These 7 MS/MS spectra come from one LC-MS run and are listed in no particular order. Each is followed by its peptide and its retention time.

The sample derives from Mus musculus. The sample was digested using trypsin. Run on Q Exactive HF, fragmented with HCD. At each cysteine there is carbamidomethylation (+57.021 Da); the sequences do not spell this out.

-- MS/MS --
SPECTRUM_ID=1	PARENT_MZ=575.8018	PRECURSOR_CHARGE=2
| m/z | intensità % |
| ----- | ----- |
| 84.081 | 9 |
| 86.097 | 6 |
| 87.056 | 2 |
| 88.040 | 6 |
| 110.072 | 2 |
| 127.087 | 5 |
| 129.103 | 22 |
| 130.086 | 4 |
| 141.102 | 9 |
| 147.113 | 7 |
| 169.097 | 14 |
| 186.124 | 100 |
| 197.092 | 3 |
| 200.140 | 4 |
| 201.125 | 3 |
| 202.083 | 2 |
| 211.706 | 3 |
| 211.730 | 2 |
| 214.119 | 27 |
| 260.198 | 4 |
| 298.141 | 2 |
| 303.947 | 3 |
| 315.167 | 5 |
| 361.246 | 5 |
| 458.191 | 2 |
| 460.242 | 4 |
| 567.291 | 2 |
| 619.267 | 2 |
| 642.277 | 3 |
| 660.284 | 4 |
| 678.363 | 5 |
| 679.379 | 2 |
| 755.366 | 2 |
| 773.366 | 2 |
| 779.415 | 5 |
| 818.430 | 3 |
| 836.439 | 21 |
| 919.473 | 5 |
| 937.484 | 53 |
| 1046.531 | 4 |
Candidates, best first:
1. NVTGTTSETIK (99%)
Peak labels:
imm(K-17) 84.081
imm(L/I) 86.097
a1 87.056
y1-18 129.103
y1-17 130.086
y1 147.113
a2 186.124
b2-17 197.092
internal VT 201.125
b2 214.119
y2 260.198
b3-17 298.141
b3 315.167
y3 361.246
y9-18^2+ 460.242
prec-17^2+ 567.291
y6 678.363
y7 779.415
y8-18 818.430
y8 836.439
y9-18 919.473
y9 937.484
RT: 20.2 min

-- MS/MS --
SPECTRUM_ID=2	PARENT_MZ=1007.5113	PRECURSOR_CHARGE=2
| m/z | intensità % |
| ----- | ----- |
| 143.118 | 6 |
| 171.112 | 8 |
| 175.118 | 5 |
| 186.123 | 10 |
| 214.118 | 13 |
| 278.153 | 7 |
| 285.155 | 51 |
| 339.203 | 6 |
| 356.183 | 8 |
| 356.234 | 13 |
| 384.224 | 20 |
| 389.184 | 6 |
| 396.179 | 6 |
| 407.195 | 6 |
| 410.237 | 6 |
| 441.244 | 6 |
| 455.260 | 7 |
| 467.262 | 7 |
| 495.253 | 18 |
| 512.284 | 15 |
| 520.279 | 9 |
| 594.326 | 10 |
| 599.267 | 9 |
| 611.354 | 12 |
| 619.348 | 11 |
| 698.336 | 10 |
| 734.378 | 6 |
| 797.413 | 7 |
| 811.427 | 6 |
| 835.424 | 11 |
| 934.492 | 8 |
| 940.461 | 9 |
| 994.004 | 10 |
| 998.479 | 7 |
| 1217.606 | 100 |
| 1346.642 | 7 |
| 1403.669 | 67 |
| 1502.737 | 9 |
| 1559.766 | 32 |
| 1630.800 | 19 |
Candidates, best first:
1. AVNVAGVGEPGEVTDVIEMK (99%)
Peak labels:
a2 143.118
b2 171.112
internal VN-28 186.123
internal VN 214.118
y2 278.153
b3 285.155
b4 384.224
y3-18 389.184
y3 407.195
b5 455.260
b6-17 495.253
b6 512.284
y4 520.279
b7-17 594.326
internal PGEVTD 599.267
b7 611.354
y5 619.348
y6 734.378
b9 797.413
y7 835.424
y8 934.492
y11 1217.606
y12 1346.642
y13 1403.669
y14 1502.737
y15 1559.766
y16 1630.800
RT: 70.9 min

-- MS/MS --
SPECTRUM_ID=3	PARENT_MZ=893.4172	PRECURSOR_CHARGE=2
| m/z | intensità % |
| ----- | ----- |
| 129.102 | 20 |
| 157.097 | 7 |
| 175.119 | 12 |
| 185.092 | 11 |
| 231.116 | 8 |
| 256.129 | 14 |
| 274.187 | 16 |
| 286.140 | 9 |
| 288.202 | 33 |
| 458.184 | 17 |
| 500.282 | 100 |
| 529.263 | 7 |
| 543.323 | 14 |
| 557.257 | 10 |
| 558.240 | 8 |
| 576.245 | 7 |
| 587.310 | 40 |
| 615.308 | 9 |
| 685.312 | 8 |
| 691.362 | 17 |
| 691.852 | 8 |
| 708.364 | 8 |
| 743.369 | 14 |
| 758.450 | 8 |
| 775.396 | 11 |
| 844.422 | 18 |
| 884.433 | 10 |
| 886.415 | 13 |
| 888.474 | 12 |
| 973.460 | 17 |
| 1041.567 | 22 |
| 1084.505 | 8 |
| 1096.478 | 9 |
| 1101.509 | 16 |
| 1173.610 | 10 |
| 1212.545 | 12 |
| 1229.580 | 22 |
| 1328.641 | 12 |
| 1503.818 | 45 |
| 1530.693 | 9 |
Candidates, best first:
1. SPASDVQQETGADPEVR (99%)
Peak labels:
a2 157.097
y1 175.119
b2 185.092
b3 256.129
y2 274.187
b5 458.184
y4 500.282
a6 529.263
b6 557.257
y5 615.308
b7 685.312
y7 743.369
y8 844.422
y9 973.460
y10-17 1084.505
y10 1101.509
y11-17 1212.545
y11 1229.580
y12 1328.641
y14 1530.693
RT: 35.1 min

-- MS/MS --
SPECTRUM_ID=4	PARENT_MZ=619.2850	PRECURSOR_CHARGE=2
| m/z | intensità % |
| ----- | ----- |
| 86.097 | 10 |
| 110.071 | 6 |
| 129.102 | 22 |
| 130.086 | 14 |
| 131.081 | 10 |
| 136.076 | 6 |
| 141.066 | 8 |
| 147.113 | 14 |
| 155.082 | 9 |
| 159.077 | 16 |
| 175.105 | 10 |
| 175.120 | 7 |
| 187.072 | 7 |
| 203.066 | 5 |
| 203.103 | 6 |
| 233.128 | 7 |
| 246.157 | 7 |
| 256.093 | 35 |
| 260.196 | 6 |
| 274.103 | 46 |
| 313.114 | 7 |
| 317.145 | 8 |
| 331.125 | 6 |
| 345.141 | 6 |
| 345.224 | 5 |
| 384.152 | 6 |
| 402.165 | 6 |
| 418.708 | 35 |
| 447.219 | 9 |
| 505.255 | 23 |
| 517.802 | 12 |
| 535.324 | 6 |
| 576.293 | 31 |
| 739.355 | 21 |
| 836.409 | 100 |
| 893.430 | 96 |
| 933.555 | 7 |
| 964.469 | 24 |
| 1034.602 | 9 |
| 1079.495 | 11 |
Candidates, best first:
1. ASDAGPYACVAR (99%)
Peak labels:
a2 131.081
imm(Y) 136.076
b2-18 141.066
internal GP 155.082
b2 159.077
y1 175.120
internal DA 187.072
internal SD 203.066
y2 246.157
b3-18 256.093
b3 274.103
a4 317.145
internal SDAG 331.125
b4 345.141
y3 345.224
b5-18 384.152
b5 402.165
y7^2+ 418.708
y8^2+ 447.219
y4 505.255
y5 576.293
y6 739.355
y7 836.409
y8 893.430
y9 964.469
y10 1079.495
RT: 28.9 min

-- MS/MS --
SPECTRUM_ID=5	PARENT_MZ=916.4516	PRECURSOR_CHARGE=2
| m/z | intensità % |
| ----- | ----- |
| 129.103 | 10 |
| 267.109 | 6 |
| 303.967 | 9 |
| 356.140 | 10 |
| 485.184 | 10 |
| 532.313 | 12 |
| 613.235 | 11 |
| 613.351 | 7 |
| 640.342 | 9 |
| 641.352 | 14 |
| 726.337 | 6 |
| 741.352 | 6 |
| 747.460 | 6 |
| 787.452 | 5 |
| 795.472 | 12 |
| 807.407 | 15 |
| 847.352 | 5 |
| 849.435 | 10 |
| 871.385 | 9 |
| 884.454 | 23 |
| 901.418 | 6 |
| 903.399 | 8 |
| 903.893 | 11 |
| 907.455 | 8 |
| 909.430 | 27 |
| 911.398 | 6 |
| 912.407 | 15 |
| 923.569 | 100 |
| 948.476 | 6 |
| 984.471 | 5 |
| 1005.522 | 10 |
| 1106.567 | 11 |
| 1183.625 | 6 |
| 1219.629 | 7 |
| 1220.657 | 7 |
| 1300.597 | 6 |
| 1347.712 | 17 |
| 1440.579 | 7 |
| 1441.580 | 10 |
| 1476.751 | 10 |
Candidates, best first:
1. M(ox)AHEGALTGVTTDQKEK (90%)
Peak labels:
y1-18 129.103
b3 356.140
b4 485.184
y4 532.313
b6 613.235
b7 726.337
y15^2+ 807.407
y7 849.435
prec-64^2+ 884.454
prec-18^2+ 907.455
y9 1005.522
y10 1106.567
y11 1219.629
b13 1300.597
y13 1347.712
y14 1476.751
RT: 16.5 min

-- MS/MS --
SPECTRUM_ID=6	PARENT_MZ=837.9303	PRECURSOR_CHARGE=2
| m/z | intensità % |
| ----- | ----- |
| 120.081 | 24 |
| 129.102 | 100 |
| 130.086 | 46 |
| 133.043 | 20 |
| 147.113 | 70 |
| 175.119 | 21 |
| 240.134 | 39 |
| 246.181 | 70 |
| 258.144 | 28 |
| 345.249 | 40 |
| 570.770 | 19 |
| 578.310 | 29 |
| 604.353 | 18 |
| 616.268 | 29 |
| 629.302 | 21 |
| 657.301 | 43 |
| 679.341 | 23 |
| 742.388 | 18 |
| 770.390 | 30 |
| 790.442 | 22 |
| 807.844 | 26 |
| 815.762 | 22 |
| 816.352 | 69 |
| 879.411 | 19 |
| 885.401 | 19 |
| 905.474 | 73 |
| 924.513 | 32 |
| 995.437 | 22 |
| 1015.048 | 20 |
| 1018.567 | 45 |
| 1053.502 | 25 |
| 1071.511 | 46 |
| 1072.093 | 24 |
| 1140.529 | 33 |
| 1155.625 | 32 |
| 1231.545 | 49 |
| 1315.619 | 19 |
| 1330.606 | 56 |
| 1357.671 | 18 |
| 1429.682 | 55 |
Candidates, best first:
1. FGISDHIDSVCVVVK (99%)
Peak labels:
imm(F) 120.081
y1-18 129.102
y1-17 130.086
imm(C(cam)) 133.043
y1 147.113
internal GIS-18 240.134
y2 246.181
internal GIS 258.144
y3 345.249
y10^2+ 578.310
y5 604.353
b11^2+ 616.268
a6 629.302
b6 657.301
y12^2+ 679.341
a7 742.388
b7 770.390
y7 790.442
b8 885.401
y8 905.474
y9 1018.567
b10-18 1053.502
b10 1071.511
y10 1155.625
b11 1231.545
b12 1330.606
y12 1357.671
b13 1429.682
RT: 58.8 min

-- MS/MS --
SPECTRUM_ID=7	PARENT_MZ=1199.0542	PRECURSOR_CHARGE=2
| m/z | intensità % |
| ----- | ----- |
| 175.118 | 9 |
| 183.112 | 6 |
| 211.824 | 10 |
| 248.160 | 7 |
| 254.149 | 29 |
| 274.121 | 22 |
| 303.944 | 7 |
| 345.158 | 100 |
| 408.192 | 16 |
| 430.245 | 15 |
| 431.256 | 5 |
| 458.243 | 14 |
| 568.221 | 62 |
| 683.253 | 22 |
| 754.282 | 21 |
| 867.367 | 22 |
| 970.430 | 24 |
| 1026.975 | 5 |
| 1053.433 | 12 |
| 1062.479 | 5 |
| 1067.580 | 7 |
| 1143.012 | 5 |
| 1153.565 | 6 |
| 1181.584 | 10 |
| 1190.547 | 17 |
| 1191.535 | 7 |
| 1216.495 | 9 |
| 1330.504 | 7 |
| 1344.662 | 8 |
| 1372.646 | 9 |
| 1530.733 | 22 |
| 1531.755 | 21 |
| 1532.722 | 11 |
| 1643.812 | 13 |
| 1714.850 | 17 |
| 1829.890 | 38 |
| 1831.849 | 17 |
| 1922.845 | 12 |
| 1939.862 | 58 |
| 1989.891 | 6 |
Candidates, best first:
1. LCAIPNLRENYGELADCCTK (99%)
Peak labels:
y2 248.160
b2 274.121
b3 345.158
y3 408.192
a4 430.245
b4 458.243
y4 568.221
y5 683.253
y6 754.282
y7 867.367
y16^2+ 970.430
y17^2+ 1026.975
y9 1053.433
y18^2+ 1062.479
prec-17^2+ 1190.547
y10 1216.495
b11 1344.662
b13 1530.733
b14 1643.812
b15 1714.850
b16 1829.890
y16-17 1922.845
y16 1939.862
b17 1989.891
RT: 56.5 min